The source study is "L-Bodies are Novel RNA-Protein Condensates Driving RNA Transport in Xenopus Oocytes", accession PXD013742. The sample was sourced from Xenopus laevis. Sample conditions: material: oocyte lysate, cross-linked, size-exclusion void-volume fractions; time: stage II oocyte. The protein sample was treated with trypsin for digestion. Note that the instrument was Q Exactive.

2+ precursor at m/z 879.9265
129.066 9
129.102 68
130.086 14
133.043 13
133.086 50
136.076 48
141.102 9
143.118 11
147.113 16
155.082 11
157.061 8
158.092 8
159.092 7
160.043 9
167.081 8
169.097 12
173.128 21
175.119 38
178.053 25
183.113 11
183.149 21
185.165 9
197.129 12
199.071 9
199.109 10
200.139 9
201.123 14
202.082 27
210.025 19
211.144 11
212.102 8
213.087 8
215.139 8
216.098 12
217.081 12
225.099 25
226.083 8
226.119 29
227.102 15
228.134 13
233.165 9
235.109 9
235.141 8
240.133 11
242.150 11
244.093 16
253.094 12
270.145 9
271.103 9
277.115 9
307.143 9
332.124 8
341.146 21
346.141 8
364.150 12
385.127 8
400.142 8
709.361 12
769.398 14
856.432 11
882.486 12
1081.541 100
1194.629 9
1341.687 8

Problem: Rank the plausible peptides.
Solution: NSSEFLPQFSSVNFR (firm)

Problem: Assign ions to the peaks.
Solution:
mz,ion
158.09,y1-NH3
175.12,y1
202.08,b2
271.10,b3-H2O
346.14,internal SEF-H2O
364.15,internal SEF
400.14,b4-H2O
709.36,y6
856.43,y7
1081.54,y9
1194.63,y10
1341.69,y11